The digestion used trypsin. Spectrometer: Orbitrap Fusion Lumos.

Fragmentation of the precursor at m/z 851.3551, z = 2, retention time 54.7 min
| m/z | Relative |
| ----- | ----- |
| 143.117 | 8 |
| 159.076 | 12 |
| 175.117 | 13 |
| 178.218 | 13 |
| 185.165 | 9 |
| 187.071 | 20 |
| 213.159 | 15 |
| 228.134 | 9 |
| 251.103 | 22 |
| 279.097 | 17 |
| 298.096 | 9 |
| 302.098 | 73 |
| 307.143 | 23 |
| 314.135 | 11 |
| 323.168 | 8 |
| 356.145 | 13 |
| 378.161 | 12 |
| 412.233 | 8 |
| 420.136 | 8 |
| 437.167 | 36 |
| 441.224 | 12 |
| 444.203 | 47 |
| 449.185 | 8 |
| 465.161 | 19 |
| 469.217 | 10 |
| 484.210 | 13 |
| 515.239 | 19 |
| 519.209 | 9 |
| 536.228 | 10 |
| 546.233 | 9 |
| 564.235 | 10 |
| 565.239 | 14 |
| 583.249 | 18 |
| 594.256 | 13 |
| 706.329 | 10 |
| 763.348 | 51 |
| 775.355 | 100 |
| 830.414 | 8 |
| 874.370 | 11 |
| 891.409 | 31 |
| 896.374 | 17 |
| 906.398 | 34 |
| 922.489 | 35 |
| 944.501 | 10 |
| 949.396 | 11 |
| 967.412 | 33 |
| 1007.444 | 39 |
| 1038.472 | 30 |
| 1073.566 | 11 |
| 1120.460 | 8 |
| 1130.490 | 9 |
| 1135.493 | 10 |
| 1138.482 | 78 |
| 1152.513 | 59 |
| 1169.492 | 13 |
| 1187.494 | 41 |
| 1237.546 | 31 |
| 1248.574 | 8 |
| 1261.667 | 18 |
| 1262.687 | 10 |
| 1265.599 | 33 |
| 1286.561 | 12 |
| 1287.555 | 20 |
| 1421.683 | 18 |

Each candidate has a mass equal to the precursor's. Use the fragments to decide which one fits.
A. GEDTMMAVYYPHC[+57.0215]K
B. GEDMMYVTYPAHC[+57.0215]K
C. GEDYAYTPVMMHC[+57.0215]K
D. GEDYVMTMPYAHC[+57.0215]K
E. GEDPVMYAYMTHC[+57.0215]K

D. b and y ion matches: 4 for A, 7 for B, 6 for C, 12 for D and 4 for E.

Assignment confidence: 99%
Annotation:
307.143 y2
444.203 y3
515.239 y4
775.355 y6
906.398 y7
1007.444 y8
1138.482 y9
1237.546 y10
187.071 b2
302.098 b3
465.161 b4
564.235 b5
159.076 a2
437.167 a4
251.103 internal-DY-CO
279.097 internal-DY
298.096 internal-HC[+57.0215]
469.217 internal-PYAH